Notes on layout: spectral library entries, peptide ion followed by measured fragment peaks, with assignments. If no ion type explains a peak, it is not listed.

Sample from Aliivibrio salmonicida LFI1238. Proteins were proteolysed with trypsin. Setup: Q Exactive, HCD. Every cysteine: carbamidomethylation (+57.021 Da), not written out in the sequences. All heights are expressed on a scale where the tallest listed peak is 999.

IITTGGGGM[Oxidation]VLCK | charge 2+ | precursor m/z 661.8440
- mass:1096.510 | abundance:92 | label:y11
- mass:1032.513 | abundance:112 | label:y11-CH4SO
- mass:995.464 | abundance:67 | label:y10
- mass:894.416 | abundance:174 | label:y9
- mass:837.396 | abundance:74 | label:y8
- mass:830.418 | abundance:119 | label:y9-CH4SO
- mass:420.227 | abundance:102 | label:y3
- mass:328.223 | abundance:69 | label:b3
- mass:307.143 | abundance:198 | label:y2
- mass:227.175 | abundance:445 | label:b2
- mass:215.139 | abundance:72 | label:internal-IT
- mass:203.103 | abundance:92 | label:internal-TT
- mass:199.180 | abundance:999 | label:a2
- mass:185.092 | abundance:100 | label:internal-TT-H2O
- mass:175.108 | abundance:121 | label:internal-TT-CO
- mass:147.113 | abundance:206 | label:y1
- mass:130.086 | abundance:167 | label:y1-NH3
- mass:129.102 | abundance:684 | label:y1-H2O
- mass:101.108 | abundance:72 | label:immonium K
How sure: 99%

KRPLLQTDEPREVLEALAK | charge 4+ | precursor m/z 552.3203
- mass:938.517 | abundance:158 | label:b16²⁺
- mass:902.998 | abundance:144 | label:b15²⁺
- mass:799.923 | abundance:280 | label:y14²⁺
- mass:791.411 | abundance:340 | label:y14-NH3²⁺
- mass:735.892 | abundance:524 | label:y13²⁺
- mass:724.395 | abundance:183 | label:internal-PREVLE
- mass:685.368 | abundance:267 | label:y12²⁺
- mass:627.857 | abundance:286 | label:y11²⁺
- mass:608.425 | abundance:253 | label:b5
- mass:591.397 | abundance:317 | label:b5-NH3
- mass:580.429 | abundance:154 | label:a5
- mass:563.335 | abundance:999 | label:y10²⁺
- mass:531.314 | abundance:137 | label:y5
- mass:495.340 | abundance:358 | label:b4
- mass:478.314 | abundance:806 | label:b4-NH3
- mass:467.345 | abundance:190 | label:a4
- mass:402.271 | abundance:283 | label:y4
- mass:360.231 | abundance:313 | label:b6-NH3²⁺
- mass:331.233 | abundance:158 | label:y3
- mass:304.715 | abundance:182 | label:b5²⁺
- mass:285.203 | abundance:159 | label:b2
- mass:268.177 | abundance:451 | label:b2-NH3
- mass:239.660 | abundance:155 | label:b4-NH3²⁺
- mass:218.150 | abundance:730 | label:y2
- mass:211.144 | abundance:217 | label:internal-PL
- mass:200.139 | abundance:160 | label:y2-H2O
- mass:183.149 | abundance:264 | label:internal-PL-CO
How sure: 99%